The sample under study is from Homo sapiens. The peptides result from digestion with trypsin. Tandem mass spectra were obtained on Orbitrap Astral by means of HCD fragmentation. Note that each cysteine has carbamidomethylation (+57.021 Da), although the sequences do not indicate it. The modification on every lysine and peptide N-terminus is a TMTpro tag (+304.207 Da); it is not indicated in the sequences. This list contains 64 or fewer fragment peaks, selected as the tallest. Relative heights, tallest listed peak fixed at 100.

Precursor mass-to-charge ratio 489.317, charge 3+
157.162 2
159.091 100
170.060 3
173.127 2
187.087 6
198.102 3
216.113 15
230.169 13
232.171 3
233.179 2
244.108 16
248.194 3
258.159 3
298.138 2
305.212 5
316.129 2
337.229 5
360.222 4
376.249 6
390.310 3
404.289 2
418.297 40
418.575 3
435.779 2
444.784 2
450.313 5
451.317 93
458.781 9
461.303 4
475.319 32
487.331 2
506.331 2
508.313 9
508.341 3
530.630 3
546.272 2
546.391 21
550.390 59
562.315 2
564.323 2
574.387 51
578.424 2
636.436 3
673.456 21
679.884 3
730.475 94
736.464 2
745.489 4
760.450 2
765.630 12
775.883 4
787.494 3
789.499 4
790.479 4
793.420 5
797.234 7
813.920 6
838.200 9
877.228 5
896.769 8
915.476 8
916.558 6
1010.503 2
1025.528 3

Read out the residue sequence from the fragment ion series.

With m/z 489.317 and charge 3+, the precursor has a neutral mass of 1464.929 Da.

y ladder (C-terminus first), start = water + proton (19.018):
y1 451.317: +432.299 = K(+304.21)
y2 550.390: +99.073 = V
y3 736.464: +186.074 = W
Delta (MH+ - last y): 729.47 = a gap (residues unknown)

b series (read from the N-terminus; start 1.007, a proton):
b1 418.297: +417.290 = L/I with the terminal +304.21
b2 475.319: +57.022 = G
b3 574.387: +99.068 = V
b4 673.456: +99.069 = V
b5 730.475: +57.019 = G
b6 916.558: +186.083 = W
Whole peptide (MH+, less water) minus the last b ion: 531.37 = maybe K(+304.21) + V; order not shown

The matched peptide is IGVVGWVK, calculated mass 1464.931 Da. The ladders do not distinguish L from I.

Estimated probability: 99%
Annotation: 159.09 -> imm. W; 216.11 -> internal GW-CO; 244.11 -> internal GW; 305.21 -> cleaved tag; 360.22 -> y3-NH3 2+; 418.30 -> b1; 451.32 -> y1; 475.32 -> b2; 546.39 -> a3; 550.39 -> y2; 574.39 -> b3; 673.46 -> b4; 730.48 -> b5; 736.46 -> y3; 916.56 -> b6